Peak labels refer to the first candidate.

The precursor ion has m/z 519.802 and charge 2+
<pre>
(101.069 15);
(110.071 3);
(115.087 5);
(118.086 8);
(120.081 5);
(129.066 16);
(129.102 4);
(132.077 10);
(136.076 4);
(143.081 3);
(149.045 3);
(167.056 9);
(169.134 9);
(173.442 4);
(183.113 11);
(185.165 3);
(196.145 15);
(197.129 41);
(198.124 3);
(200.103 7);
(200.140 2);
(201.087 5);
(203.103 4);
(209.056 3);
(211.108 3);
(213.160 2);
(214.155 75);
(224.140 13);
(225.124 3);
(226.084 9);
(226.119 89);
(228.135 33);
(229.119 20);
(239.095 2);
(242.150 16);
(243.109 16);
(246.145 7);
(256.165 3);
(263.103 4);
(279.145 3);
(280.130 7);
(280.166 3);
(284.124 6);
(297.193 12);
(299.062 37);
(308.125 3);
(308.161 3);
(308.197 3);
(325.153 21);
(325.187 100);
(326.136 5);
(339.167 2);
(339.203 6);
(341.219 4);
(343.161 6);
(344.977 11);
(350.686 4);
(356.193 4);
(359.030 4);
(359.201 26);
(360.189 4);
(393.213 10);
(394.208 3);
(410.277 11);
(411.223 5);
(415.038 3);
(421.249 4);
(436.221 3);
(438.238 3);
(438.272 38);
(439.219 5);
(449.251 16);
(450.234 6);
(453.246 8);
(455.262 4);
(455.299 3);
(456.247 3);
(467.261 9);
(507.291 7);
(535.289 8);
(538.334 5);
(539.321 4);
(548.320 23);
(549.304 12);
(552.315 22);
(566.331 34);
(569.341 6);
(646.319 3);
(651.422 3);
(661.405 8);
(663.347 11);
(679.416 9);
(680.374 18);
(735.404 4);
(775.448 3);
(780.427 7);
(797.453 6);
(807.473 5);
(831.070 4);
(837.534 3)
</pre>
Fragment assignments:
118.09  y1
246.15  y2
360.19  y3
797.45  y7
242.15  b2
339.20  b3
467.26  b4
566.33  b5
679.42  b6
228.14  y2-H2O
229.12  y2-NH3
343.16  y3-NH3
455.26  y4-H2O
456.25  y4-NH3
780.43  y7-NH3
224.14  b2-H2O
225.12  b2-NH3
449.25  b4-H2O
450.23  b4-NH3
548.32  b5-H2O
549.30  b5-NH3
661.41  b6-H2O
775.45  b7-H2O
101.07  a1
214.16  a2
538.33  a5
651.42  a6
325.19  internal PQV
341.22  internal QVL
356.19  internal LNQ
438.27  internal IPQV
552.32  internal PQVLN
680.37  internal PQVLNQ
Call: QIPQVLNQV
P(correct): 99%
PTMs: none
Formula: C46H79N13O14
Monoisotopic mass: 1037.5869 Da
Intensity explained: 49%
Cleavages seen: 7 of 8
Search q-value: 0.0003
Protein match: Importin-7 (IPO7, O95373)
Position in protein: 849-857
Protein's organism: Homo sapiens
Observed mass: 1037.589 Da
Residues whose order the peaks leave open: Q1-I2

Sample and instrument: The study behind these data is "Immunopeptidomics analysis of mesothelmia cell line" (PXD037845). Biological source: Homo sapiens. Sample preparation did not include digestion with a protease. Instrument: Orbitrap Fusion.